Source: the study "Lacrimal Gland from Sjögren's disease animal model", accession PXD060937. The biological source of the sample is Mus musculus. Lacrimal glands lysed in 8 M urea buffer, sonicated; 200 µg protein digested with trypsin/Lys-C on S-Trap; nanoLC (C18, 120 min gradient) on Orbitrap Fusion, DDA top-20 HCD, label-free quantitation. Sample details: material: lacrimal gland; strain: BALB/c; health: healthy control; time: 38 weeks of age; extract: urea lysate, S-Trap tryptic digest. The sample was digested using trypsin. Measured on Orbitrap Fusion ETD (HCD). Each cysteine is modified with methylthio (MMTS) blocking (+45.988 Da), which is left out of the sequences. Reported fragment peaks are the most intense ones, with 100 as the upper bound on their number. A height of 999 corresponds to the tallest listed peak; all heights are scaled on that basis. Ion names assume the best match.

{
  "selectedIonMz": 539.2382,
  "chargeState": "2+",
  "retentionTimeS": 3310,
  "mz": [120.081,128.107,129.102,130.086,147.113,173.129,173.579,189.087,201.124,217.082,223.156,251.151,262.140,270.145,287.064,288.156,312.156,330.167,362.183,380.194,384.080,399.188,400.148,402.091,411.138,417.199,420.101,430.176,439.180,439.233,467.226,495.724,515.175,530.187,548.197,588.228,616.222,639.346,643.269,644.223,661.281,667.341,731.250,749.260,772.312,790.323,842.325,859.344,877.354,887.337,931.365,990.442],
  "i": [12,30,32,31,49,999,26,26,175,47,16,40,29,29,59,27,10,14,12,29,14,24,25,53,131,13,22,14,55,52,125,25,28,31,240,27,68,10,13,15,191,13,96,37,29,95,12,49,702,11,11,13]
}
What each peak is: 129.10 (y1-H2O), 130.09 (y1-NH3), 147.11 (y1), 173.13 (a2), 189.09 (int(SE-CO)), 201.12 (b2), 217.08 (int(SE)), 223.16 (int(LH-CO)), 251.15 (int(LH)), 262.14 (y2), 270.15 (b3-H2O), 287.06 (int(HC)), 288.16 (b3), 312.16 (int(LSE-H2O)), 330.17 (int(LSE)), 362.18 (int(ELH-H2O)), 380.19 (int(ELH)), 399.19 (b4-H2O), 400.15 (int(LHC)), 402.09 (int(HCD)), 411.14 (y3), 417.20 (b4), 430.18 (y7-H2O^2+), 439.18 (y7^2+), 467.23 (int(SELH)), 495.72 (y8^2+), 515.18 (int(LHCD)), 530.19 (y4-H2O), 548.20 (y4), 639.35 (a6), 643.27 (y5-H2O), 661.28 (y5), 667.34 (b6), 772.31 (y6-H2O), 790.32 (y6), 859.34 (y7-H2O), 877.35 (y7), 931.37 (b8), 990.44 (y8)
Call: SLSELHCDK - 0.99
PTMs: only the fixed ones; Chemical formula: C43H72N12O16S2; Calculated monoisotopic mass: 1076.4631 Da; Precursor mass error: -1.1 ppm; Explained intensity: 89%; Bond coverage: 8 of 8; Observed mass: 1076.462 Da; Termini: one end was not made by the enzyme; Residues the ladder does not order: none